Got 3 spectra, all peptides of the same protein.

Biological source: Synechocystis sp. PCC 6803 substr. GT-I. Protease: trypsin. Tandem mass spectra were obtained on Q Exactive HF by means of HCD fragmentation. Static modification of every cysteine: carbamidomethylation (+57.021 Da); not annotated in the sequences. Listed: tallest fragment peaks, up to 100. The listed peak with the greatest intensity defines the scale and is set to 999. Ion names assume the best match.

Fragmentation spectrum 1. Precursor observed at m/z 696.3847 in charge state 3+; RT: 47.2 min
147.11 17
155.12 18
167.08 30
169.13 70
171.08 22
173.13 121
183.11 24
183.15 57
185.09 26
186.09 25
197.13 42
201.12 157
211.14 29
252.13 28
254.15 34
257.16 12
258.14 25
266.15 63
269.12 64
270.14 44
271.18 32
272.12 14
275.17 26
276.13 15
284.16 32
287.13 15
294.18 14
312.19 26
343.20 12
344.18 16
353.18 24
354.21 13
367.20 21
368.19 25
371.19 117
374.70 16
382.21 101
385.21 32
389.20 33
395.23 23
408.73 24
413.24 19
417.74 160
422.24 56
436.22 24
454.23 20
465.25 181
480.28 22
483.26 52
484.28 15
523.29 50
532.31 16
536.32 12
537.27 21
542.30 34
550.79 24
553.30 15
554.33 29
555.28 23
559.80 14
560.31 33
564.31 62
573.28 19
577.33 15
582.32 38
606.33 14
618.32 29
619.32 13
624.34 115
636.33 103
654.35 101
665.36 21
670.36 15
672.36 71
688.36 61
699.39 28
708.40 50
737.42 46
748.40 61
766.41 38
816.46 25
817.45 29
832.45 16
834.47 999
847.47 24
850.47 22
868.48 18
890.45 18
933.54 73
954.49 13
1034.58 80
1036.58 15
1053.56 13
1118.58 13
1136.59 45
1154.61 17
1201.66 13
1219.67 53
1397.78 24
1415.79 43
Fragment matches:
y1	147.11
y2	275.17
y3	422.24
y4	523.29
y5	624.34
y6	737.42
y7	834.47
y7^2	417.74
y8	933.54
y9	1034.58
y11	1219.67
y13	1415.79
y13^2	708.40
b2	201.12
b4	389.20
b6	573.28
b7	672.36
b9	868.48
b11	1053.56
b12	1154.61
y2-18	257.16
y2-17	258.14
y5-18	606.33
y7-18	816.46
y7-17	817.45
y7-18^2	408.73
y11-18	1201.66
y13-18	1397.78
y13-18^2	699.39
b2-18	183.11
b3-18	270.14
b4-18	371.19
b6-18	555.28
b7-18	654.35
b9-18	850.47
b12-18	1136.59
a2	173.13
internal PS-18	167.08
internal VP-28	169.13
internal PL-28	183.15
internal PS	185.09
internal GQ	186.09
internal VP	197.13
internal PL	211.14
internal PVG	254.15
internal PSV-18	266.15
internal GQT-18	269.12
internal FQ	276.13
internal PSV	284.16
internal GQT	287.13
internal PLT-18	294.18
internal PLT	312.19
internal PVGQ	382.21
internal TPSV	385.21
internal PLTT	413.24
internal PSVPV	480.28
internal PVGQT	483.26
internal PLTTF	560.31
internal PVGQTV	582.32
internal PLTTFQ	688.36
Plausible peptides: {"VTSTPSVPVGQTVPLTTFQK": "firm, 99%"}

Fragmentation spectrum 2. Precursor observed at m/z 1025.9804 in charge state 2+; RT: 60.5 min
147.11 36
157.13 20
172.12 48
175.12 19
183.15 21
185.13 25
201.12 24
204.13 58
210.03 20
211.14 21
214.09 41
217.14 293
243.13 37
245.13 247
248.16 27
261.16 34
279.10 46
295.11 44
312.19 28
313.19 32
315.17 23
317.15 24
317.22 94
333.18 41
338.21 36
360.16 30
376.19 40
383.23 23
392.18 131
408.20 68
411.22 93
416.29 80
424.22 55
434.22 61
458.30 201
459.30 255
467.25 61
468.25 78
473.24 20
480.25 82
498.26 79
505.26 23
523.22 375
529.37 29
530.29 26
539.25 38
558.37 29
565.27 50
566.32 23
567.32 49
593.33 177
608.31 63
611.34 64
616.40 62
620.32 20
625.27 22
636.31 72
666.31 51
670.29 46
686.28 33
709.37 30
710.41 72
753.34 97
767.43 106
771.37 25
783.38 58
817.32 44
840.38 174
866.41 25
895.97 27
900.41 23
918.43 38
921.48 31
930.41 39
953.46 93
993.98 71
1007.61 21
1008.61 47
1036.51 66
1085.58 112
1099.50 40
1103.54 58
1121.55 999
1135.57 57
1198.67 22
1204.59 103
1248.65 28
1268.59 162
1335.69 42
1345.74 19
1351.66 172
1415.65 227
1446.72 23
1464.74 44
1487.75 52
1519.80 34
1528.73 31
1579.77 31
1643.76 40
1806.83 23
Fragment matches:
y1	147.11
y2	204.13
y3	333.18
y4	434.22
y5	565.27
y6	666.31
y7	753.34
y8	840.38
y9	953.46
y11	1121.55
y12	1268.59
y13	1415.65
y14	1528.73
y15	1643.76
y16	1806.83
b2	245.13
b3	408.20
b4	523.22
b5	636.31
b6	783.38
b7	930.41
y3-18	315.17
y11-18	1103.54
y12-64	1204.59
y13-64	1351.66
y14-64	1464.74
y15-64	1579.77
b7-64	866.41
a2	217.14
a5	608.31
prec-64^2	993.98
internal AL-28	157.13
internal AL	185.13
internal LS	201.12
internal YD	279.10
internal FM[+15.9949]	295.11
internal DIF	376.19
internal IYD	392.18
internal IYDI	505.26
internal YDIF	539.25
Plausible peptides: {"MIYDIFM[+15.9949]PALSSTMTEGK": "firm, 99%"}

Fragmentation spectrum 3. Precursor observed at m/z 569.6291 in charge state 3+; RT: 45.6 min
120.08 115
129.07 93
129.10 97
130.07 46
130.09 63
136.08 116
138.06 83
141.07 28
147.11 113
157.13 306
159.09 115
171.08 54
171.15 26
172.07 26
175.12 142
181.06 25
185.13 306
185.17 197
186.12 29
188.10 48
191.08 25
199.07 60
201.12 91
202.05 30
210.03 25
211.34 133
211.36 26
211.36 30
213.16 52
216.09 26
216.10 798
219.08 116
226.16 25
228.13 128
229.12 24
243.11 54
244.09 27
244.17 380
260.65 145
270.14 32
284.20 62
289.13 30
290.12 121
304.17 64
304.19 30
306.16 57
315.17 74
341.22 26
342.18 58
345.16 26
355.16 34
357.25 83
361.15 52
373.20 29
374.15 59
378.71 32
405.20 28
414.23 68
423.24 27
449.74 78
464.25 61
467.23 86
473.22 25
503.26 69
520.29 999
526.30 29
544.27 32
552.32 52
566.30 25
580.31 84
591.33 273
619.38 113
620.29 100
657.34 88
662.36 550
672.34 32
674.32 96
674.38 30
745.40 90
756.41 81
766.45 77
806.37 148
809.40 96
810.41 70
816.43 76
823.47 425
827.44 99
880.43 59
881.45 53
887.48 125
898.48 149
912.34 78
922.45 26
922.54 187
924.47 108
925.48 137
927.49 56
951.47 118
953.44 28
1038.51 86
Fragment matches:
y1	175.12
y3	423.24
y4	520.29
y4^2	260.65
y5	591.33
y6	662.36
y7	809.40
y7^2	405.20
y8	880.43
y9	951.47
b2	185.13
b3	284.20
b5	526.30
b6	657.34
b7	756.41
b8	827.44
b9	898.48
y4-17	503.26
y7-64	745.40
y7-64^2	373.20
y8-64	816.43
y9-64	887.48
b8-17	810.41
b9-17	881.45
a2	157.13
internal APT	270.14
internal AAM[+15.9949]	290.12
internal LVQ	341.22
internal VQN	342.18
internal NMV	345.16
internal AAM[+15.9949]A	361.15
internal QNM	374.15
internal VQNM	473.22
imm F	120.08
Plausible peptides: {"ALVQNMVAAM[+15.9949]AAPTFR": "firm, 99%"}

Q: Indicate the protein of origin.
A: Dihydrolipoamide acetyltransferase component of pyruvate dehydrogenase complex (odhB, P74510).

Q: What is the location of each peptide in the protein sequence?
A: MIYDIFMPALSSTMTEGK (1-18), VTSTPSVPVGQTVPLTTFQK (202-221), ALVQNMVAAMAAPTFR (222-237).

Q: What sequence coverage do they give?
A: Together they cover 54 out of 433 residues (12%).